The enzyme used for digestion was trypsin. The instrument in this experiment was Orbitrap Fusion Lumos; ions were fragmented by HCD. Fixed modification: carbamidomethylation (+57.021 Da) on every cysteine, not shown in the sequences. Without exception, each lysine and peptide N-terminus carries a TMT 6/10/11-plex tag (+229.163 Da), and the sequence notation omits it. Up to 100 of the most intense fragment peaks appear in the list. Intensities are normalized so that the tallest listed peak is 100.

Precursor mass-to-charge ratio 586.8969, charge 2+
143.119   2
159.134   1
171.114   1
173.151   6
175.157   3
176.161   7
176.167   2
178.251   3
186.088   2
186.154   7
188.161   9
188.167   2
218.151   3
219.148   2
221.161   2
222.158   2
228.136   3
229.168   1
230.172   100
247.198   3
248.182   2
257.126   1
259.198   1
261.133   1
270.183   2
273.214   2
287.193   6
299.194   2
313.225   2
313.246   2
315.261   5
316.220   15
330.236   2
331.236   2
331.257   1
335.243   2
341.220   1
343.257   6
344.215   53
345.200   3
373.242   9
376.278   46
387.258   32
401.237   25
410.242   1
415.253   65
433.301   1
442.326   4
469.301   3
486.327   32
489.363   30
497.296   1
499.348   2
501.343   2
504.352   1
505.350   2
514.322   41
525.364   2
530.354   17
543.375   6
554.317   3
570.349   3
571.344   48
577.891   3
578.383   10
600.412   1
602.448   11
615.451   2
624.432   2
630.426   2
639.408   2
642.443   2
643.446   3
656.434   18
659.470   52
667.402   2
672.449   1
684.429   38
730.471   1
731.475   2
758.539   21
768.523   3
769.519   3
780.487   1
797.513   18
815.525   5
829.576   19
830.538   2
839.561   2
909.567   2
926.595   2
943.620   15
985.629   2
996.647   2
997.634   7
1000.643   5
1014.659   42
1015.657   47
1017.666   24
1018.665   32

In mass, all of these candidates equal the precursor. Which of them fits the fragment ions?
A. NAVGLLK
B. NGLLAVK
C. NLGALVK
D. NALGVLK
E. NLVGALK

It's A: NAVGLLK.

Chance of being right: 99%
Ions assigned: 143.12 = int(AV-28); 171.11 = int(AV); 228.14 = int(AVG); 230.17 = whole tag; 270.18 = int(VGL); 316.22 = a1; 330.24 = y4^2; 341.22 = int(AVGL); 344.22 = b1; 376.28 = y1; 387.26 = a2; 415.25 = b2; 486.33 = a3; 489.36 = y2; 497.30 = b3-17; 514.32 = b3; 554.32 = b4-17; 571.34 = b4; 577.89 = parent-18^2; 578.38 = parent-17^2; 602.45 = y3; 642.44 = y4-17; 656.43 = a5; 659.47 = y4; 667.40 = b5-17; 684.43 = b5; 758.54 = y5; 769.52 = a6; 780.49 = b6-17; 797.51 = b6; 829.58 = y6